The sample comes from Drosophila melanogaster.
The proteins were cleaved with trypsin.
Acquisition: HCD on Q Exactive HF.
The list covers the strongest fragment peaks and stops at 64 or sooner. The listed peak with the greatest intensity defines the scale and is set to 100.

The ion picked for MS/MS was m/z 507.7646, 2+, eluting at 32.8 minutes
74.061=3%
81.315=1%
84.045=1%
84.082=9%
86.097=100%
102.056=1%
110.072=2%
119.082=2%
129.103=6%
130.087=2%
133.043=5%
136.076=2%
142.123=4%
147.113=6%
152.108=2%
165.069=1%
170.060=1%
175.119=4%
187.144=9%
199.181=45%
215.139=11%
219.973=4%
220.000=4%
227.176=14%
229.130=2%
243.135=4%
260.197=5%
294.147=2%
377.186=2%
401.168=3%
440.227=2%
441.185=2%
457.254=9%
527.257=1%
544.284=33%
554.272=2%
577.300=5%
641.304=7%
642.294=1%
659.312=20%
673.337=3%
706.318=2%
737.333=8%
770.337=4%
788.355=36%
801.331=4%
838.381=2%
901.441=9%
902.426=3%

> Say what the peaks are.
y1 175.119, y4 457.254, y4++ 229.130, y5 544.284, y6 659.312, y7 788.355, y8 901.441, b2 227.176, y4-NH3 440.227, y5-NH3 527.257, y6-H2O 641.304, y7-H2O 770.337, a2 199.181, internal-LE-CO 215.139, internal-LE 243.135, E-H2O immonium 84.045, L/I immonium 86.097, E immonium 102.056

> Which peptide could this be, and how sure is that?
ILEDSPNAR
Chance of being right: 99%
Could also be: -

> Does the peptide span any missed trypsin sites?
It has none.

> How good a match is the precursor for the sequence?
Theoretical m/z 507.7644; mass error +0.5 ppm.

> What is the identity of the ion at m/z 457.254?
The signal at m/z 457.254 corresponds to y4, namely the last 4 residues (PNAR), charge 1+.